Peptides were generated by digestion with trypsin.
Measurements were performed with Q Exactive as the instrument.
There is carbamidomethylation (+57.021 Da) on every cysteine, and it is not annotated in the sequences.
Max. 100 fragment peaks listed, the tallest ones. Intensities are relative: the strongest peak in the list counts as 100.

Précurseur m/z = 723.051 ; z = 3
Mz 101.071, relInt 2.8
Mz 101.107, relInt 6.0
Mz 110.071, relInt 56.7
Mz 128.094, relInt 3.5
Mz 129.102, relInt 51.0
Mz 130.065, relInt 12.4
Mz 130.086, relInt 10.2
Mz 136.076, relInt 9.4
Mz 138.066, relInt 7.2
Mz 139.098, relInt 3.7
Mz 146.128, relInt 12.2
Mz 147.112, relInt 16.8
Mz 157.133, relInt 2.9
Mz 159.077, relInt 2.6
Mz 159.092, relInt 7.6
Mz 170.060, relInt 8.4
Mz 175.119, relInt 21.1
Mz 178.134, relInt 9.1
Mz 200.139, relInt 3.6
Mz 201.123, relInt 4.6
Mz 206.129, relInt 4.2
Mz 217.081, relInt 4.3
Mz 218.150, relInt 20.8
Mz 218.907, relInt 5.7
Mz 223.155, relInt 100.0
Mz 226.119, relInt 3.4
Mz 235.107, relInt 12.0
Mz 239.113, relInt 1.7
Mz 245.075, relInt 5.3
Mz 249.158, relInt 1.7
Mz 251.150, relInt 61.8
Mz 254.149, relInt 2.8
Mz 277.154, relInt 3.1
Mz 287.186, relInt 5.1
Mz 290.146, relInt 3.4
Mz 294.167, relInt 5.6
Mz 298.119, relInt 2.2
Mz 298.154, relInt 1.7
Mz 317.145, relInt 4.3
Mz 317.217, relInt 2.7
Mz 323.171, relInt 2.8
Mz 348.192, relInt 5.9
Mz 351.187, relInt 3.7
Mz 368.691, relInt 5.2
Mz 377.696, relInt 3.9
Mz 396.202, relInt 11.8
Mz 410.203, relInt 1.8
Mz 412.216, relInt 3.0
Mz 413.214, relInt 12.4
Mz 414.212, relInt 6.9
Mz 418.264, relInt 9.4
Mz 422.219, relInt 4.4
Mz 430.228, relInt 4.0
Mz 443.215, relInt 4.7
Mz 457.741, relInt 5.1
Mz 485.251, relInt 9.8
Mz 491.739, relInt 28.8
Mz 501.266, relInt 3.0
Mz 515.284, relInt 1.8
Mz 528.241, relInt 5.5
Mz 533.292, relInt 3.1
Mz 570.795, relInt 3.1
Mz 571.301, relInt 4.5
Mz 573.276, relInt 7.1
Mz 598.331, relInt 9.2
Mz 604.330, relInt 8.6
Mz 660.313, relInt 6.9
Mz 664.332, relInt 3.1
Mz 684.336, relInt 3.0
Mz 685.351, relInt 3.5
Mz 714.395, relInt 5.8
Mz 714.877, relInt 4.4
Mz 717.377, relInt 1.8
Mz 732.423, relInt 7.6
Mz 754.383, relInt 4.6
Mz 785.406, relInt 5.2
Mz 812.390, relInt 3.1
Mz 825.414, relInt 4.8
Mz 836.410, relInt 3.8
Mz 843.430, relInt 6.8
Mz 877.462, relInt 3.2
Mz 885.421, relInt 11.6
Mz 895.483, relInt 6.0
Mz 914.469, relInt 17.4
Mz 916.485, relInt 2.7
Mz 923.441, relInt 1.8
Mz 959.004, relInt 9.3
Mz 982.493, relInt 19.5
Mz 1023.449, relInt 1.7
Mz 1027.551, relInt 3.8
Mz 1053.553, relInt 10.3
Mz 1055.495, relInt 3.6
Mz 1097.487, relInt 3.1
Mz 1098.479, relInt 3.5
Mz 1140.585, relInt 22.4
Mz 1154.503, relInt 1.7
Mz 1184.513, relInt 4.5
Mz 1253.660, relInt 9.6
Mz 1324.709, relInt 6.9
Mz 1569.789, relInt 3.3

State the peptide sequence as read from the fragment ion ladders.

The precursor at m/z 723.051 with charge 3+ has a neutral mass of 2166.131 Da.

y series, C-terminal residue first, counted from water plus a proton (19.018):
y1 147.112: +128.094 = K
y2 218.150: +71.038 = A
y3 317.217: +99.067 = V
y4 418.264: +101.047 = T
y5 533.292: +115.028 = D
y6 604.330: +71.038 = A
y7 732.423: +128.093 = K
y8 895.483: +163.060 = Y
y10 1053.553: +158.070 = possibly A + S, or G + T
y11 1140.585: +87.032 = S
y12 1253.660: +113.075 = L/I
y13 1324.709: +71.049 = A
Difference between MH+ and the last y ion: 842.43 = a gap, left open

b ions read from the N-terminal end; the starting point is a proton (1.007):
b2 251.150: +250.143 = possibly H + L/I
b3 414.212: +163.062 = Y
b4 485.251: +71.039 = A
b5 598.331: +113.080 = L/I
b? 843.430: +245.099 = possibly M + N
b? 914.469: +71.039 = A
b? 1027.551: +113.082 = L/I

That gives {250.143}YAL{245.099}ALS{158.070}YKADTVAK; these steps do not settle the rest. Leu and Ile weigh the same, so both are written L.

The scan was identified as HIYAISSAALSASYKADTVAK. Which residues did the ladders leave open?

The gap of 250.143 is HI, calculated 250.143.
The gap of 245.099 is SSA, calculated 245.101.
The gap of 158.070 is AS, calculated 158.069.
The whole peptide comes to 2166.132 Da, against 2166.131 measured.

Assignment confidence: firm, 99%
Fragment ions: 223.16 a2, 251.15 b2, 110.07 immonium H, 129.10 y1-H2O, 1140.59 y11, 218.15 y2, 914.47 b9, 147.11 y1, 413.21 b8-H2O²⁺, 235.11 YA internal, 396.20 b3-H2O, 1053.55 y10, 130.09 y1-NH3, 485.25 b4, 1253.66 y12, 136.08 immonium Y, 418.26 y4, 959.00 y19²⁺, 598.33 b5, 604.33 y6, 732.42 y7, 1324.71 y13, 414.21 b3, 843.43 b8, 101.11 immonium K, 895.48 y8, 348.19 IYA internal, 785.41 y16²⁺, 457.74 b9²⁺, 825.41 b8-H2O, 201.12 y2-NH3, 754.38 b7-H2O, 422.22 b8²⁺, 317.15 SSAA internal, 217.08 DT internal, 377.70 b7-H2O²⁺, 1027.55 b10, 200.14 y2-H2O, 1569.79 y16, 877.46 y18²⁺, 533.29 y5, 277.15 IY internal, 570.80 y11²⁺, 317.22 y3, 159.08 SA internal, 717.38 precursor-NH3³⁺, 515.28 y5-H2O, 249.16 IY-CO internal